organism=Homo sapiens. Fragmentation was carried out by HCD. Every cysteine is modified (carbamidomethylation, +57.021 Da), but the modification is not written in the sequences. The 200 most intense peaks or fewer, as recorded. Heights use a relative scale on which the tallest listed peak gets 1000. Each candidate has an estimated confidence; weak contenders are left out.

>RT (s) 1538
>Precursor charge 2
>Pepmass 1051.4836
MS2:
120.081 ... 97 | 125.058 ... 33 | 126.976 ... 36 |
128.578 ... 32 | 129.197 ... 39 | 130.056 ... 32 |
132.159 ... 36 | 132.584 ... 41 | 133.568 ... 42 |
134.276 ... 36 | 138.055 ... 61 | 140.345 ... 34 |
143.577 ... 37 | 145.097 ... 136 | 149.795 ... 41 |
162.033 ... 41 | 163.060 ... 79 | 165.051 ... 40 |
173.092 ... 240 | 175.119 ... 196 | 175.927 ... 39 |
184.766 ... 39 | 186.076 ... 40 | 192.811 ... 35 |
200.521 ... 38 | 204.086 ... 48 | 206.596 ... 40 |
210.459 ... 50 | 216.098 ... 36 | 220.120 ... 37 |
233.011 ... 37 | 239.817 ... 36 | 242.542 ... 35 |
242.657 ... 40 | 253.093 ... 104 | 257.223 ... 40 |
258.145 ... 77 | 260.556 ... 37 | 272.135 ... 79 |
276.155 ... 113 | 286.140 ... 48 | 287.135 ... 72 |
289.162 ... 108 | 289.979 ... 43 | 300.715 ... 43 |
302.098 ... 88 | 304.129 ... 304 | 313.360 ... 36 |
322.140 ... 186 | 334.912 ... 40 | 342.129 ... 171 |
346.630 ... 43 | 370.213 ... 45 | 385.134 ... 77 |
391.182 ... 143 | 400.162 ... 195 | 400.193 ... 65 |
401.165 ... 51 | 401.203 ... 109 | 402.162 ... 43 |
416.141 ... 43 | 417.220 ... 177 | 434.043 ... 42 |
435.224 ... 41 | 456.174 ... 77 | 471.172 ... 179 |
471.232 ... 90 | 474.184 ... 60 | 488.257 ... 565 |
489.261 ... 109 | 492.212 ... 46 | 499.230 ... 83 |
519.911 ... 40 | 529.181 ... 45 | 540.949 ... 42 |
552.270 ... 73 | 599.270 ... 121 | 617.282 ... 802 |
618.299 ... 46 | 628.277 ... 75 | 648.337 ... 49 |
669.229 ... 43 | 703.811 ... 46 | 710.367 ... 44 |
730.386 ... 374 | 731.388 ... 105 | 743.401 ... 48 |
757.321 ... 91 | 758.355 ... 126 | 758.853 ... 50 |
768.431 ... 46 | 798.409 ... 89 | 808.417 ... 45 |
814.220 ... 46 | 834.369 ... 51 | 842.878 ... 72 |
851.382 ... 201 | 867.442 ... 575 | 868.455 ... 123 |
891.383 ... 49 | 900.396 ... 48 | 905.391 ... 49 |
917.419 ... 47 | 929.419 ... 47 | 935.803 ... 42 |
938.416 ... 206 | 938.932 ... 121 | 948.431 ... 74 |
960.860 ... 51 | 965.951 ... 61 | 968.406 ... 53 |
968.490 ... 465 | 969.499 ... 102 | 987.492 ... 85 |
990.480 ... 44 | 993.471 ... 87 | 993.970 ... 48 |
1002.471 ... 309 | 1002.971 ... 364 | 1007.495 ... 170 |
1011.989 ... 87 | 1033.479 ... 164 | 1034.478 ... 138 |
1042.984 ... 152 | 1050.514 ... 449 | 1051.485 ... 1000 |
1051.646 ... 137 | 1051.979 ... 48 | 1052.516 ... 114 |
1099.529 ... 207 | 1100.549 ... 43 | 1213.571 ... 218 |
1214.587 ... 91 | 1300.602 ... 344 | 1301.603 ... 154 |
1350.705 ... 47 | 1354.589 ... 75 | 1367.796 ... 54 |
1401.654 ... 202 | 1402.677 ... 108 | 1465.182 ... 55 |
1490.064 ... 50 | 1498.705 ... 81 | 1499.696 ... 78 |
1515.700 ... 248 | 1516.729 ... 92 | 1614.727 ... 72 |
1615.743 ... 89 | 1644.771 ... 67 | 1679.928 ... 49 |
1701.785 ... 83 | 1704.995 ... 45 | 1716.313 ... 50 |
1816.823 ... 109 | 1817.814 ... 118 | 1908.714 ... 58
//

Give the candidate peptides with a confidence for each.
TAIDGENTSNMTHLEAQNR
Confidence: high, 99%
Close rivals: nothing close

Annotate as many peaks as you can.
prec++ at 1051.485; y7 at 867.442; y4 at 488.257; y8 at 968.490; y6 at 730.386; y11 at 1300.602; y13 at 1515.700; b2 at 173.092; y10 at 1213.571; y9 at 1099.529; y12 at 1401.654; y15++ at 851.382; y1 at 175.119; y3 at 417.220; y11 13C at 1301.603; a2 at 145.097; y13++ at 758.355; y4 13C at 489.261; b4 at 401.203; y2 at 289.162; y6 13C at 731.388; y8 13C at 969.499; y4-NH3 at 471.232; int(DGE) at 302.098; y2-NH3 at 272.135; y15-NH3++ at 842.878; y3-NH3 at 400.193; b16-H2O++ at 834.369; y13++ 13C at 758.853; prec++ 13C at 1051.979; int(IDG) at 286.140; int(DGEN) at 416.141; int(GENT) at 402.162; int(NT) at 216.098

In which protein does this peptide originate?
PDZ and LIM domain protein 1 (PDLIM1, O00151), residues 51 to 69.